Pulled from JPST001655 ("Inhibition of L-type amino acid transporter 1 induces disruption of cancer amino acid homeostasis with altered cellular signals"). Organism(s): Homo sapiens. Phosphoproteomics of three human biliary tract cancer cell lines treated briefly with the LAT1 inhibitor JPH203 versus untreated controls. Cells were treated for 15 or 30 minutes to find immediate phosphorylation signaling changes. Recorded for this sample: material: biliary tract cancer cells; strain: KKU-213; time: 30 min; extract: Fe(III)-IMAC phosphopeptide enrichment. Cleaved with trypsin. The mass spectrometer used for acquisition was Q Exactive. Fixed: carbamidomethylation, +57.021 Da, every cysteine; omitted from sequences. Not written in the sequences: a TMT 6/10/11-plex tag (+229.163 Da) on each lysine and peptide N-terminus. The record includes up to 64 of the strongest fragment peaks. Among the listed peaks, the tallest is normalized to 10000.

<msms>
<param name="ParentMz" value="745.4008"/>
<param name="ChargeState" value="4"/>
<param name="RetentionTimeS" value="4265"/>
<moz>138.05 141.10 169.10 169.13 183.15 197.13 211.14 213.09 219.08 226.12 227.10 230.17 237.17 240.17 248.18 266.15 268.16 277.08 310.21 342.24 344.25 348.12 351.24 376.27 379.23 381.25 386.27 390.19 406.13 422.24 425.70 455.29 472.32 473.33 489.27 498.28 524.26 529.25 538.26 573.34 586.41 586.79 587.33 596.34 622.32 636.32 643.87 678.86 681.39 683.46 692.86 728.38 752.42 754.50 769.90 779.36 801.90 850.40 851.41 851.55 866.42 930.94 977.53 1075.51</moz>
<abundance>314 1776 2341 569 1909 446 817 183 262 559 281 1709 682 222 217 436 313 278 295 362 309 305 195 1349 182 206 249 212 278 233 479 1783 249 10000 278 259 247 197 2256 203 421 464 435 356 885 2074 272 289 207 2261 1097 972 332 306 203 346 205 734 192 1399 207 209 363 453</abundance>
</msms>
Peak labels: 376.27 y1+ +K; 473.33 y2+ +P; 237.17 y2++; 586.41 y3+ +L; 683.46 y4+ +P; 342.24 y4++; 754.50 y5+ +A; 851.55 y6+ +P; 386.27 b1+ +R; 779.36 b4+ +S(ph)PE; 390.19 b4++; 850.40 b5+ +A; 425.70 b5++; 1075.51 b7+ +PQ; 538.26 b7++; 586.79 b8++ +P; 636.32 b9++ +V; 692.86 b10++ +I; 728.38 b11++ +A; 801.90 b12++ +M(ox); 866.42 b13++ +E; 930.94 b14++ +E; 455.29 b2-H3PO4+; 681.39 b4-H3PO4+; 752.42 b5-H3PO4+; 977.53 b7-H3PO4+; 489.27 b7-H3PO4++; 529.25 b7-H2O++; 587.33 b9-H3PO4++; 643.87 b10-H3PO4++; 622.32 a3+; 141.10 internal AP-CO; 169.10 internal AP; 169.13 internal PV-CO; 183.15 internal PL-CO; 197.13 internal PV; 211.14 internal PL; 219.08 internal AM(ox); 226.12 internal PQ; 227.10 internal PE; 266.15 internal PAP; 268.16 internal PAV; 277.08 internal M(ox)E; 310.21 internal PVI; 348.12 internal AM(ox)E; 379.23 internal PAPL; 381.25 internal PVIA; 406.13 internal M(ox)EE; 422.24 internal PQPV; 230.17 tag ion
Ranking:
1) RS(ph)PEAPQPVIAM(ox)EEPAVPAPLPK	0.99
Mods: phosphorylation on S2 and oxidation on M12; Calculated mass: 2977.5754 Da; Precursor mass error: -0.4 ppm; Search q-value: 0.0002; Protein match: Hematopoietic lineage cell-specific protein (HCLS1, P14317); Protein's organism: Homo sapiens; Neutral mass: 2977.574 Da; Order not fixed by the main ion series: S2-E4, P6-Q7, P15-V17